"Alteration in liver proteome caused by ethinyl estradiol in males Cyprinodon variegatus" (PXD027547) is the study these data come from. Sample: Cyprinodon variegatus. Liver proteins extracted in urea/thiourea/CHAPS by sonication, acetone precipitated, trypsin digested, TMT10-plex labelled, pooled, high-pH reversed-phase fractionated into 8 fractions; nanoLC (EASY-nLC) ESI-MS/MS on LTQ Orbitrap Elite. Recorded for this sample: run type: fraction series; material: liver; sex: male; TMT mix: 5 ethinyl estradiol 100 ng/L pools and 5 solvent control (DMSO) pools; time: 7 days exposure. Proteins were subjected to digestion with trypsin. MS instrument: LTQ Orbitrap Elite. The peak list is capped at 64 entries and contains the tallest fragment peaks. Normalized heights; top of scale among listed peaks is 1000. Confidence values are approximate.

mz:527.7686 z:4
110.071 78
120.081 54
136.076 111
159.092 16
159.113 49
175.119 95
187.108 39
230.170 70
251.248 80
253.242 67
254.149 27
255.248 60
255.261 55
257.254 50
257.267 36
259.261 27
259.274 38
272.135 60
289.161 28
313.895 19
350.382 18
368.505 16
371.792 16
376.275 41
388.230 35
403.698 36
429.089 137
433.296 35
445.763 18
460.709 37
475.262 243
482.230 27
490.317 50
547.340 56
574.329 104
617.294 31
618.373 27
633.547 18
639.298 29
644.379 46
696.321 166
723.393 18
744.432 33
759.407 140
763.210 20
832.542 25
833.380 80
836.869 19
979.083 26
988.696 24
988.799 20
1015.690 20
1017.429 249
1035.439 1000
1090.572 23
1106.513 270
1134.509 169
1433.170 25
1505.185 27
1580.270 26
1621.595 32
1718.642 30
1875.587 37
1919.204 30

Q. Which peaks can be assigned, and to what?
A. 175.119 -> y1, 289.161 -> y2, 388.230 -> y3, 475.262 -> y4, 574.329 -> y5, 744.432 -> y7, 639.298 -> b3, 696.321 -> b4, 833.380 -> b5, 460.709 -> b6++, 1035.439 -> b7, 1134.509 -> b8, 617.294 -> b9++, 272.135 -> y2-NH3, 1017.429 -> b7-H2O, 1106.513 -> a8, 159.113 -> internal VS-CO, 187.108 -> internal VS, 110.071 -> imm H, 136.076 -> imm Y, 230.170 -> whole tag

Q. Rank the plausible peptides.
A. [TMT6plex]-YMN[Deamidated]GHSDVVMGLVSVNR (prob. 95%)

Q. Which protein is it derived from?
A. Cystathionine gamma-lyase (A0A3Q2CUV2), residues 219 to 235.

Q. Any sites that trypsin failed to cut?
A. There are none.

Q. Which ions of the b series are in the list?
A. b3, b4, b5, b6, b7, b8 and b9.

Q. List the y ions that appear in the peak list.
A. y1, y2, y3, y4, y5 and y7.